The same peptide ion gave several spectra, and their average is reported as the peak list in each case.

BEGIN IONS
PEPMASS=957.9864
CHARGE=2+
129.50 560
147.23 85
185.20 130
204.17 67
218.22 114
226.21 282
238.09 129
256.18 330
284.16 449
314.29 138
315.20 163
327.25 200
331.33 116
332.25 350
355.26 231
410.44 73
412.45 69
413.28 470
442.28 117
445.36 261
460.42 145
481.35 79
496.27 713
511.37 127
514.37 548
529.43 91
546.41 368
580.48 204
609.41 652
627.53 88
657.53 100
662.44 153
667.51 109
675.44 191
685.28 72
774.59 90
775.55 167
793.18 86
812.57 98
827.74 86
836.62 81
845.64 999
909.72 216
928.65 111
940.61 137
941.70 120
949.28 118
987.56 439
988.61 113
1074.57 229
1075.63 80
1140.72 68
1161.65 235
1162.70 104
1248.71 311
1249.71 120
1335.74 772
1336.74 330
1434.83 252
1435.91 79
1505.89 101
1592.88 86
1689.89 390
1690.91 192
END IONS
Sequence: PKPSAVSSSSPDISDELAK 0.99
Modified residues: none; Molecular formula: C81H135N21O32; Explained intensity: 53%; Cleavages seen: 16 of 18
Peak labels: 147.23 y1, 218.22 y2, 226.21 b2, 314.29 y3-17, 331.33 y3, 410.44 b4, 412.45 b9-18^2+, 442.28 y4-18, 460.42 y4, 481.35 b5, 580.48 b6, 627.53 b13^2+, 662.44 y6, 667.51 b7, 775.55 y7, 793.18 b16^2+, 836.62 y17-18^2+, 845.64 y17^2+, 909.72 y18^2+, 928.65 b10, 949.28 parent-18^2+, 987.56 y9, 988.61 y9 isotope, 1074.57 y10, 1075.63 y10 isotope, 1140.72 b12, 1161.65 y11, 1162.70 y11 isotope, 1248.71 y12, 1249.71 y12 isotope, 1335.74 y13, 1336.74 y13 isotope, 1434.83 y14, 1435.91 y14 isotope, 1505.89 y15, 1592.88 y16, 1689.89 y17, 1690.91 y17 isotope

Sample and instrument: The sample was sourced from Zea mays. Fragmentation = HCD. The fragment scans are low resolution (about ±0.5 m/z).